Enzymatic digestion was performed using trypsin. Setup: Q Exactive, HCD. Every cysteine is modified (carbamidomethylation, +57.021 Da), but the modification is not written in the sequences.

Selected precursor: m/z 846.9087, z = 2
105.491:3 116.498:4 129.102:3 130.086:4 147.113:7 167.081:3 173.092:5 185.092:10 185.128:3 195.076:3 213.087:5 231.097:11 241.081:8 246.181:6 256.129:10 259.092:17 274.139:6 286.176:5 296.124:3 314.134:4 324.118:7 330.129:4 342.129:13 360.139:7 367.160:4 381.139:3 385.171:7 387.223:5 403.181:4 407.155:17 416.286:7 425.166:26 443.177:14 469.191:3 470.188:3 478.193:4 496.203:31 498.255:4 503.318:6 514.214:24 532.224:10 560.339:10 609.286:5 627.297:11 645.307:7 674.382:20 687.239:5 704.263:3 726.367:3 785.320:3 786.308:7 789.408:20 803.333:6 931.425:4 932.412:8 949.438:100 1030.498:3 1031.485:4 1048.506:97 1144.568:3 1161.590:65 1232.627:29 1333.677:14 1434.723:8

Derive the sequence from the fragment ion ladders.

The precursor's neutral mass is 1691.803 Da, given m/z 846.9087 and charge 2+.

Stepping through the y ions from the C-terminus, beginning from water plus a proton (19.018):
y1 147.113: +128.095 = K
y2 246.181: +99.068 = V
y4 416.286: +170.105 = possibly A + V, or G + L/I (order not shown)
y5 503.318: +87.032 = S
y6 560.339: +57.021 = G
y7 674.382: +114.043 = N
y8 789.408: +115.026 = D
y9 949.438: +160.030 = C(+57.02)
y10 1048.506: +99.068 = V
y11 1161.590: +113.084 = L/I
y12 1232.627: +71.037 = A
y13 1333.677: +101.050 = T
y14 1434.723: +101.046 = T
From the end of the y ladder to the whole peptide (MH+): 258.09 = perhaps E + E

b ladder (N-terminus first), start = proton (1.007):
b2 259.092: +258.085 = perhaps E + E
b3 360.139: +101.047 = T
b5 532.224: +172.085 = possibly A + T (order not shown)
b6 645.307: +113.083 = L/I

What the steps support is [258.085 Da]TTALVCDNGS[170.105 Da]VK; they leave the rest open. Any L could be I.

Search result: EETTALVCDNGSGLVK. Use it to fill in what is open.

Gap 258.085 -> EE (258.085)
Gap 170.105 -> GL (170.106)
Calculated mass 1691.804 Da; observed 1691.803 Da.

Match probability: 0.99
What each peak is:
ion	m/z
y9	949.438
y10	1048.506
y11	1161.590
y12	1232.627
b5-H2O	514.214
y8	789.408
y7	674.382
b2	259.092
b4-H2O	443.177
y13	1333.677
b3-H2O	342.129
b6-H2O	627.297
a2	231.097
TTA-H2O internal	256.129
y6	560.339
b5	532.224
b2-H2O	241.081
y9-NH3	932.412
y14	1434.723
y4	416.286
b3	360.139
y1	147.113
b6	645.307
TTA internal	274.139
y5	503.318
y2	246.181
TTAL internal	387.223
TAL internal	286.176
TA internal	173.092
y10-NH3	1031.485
y1-NH3	130.086
ETTA internal	403.181
y9-H2O	931.425
y11-NH3	1144.568
y10-H2O	1030.498
y1-H2O	129.102
b7-H2O	726.367
AL internal	185.128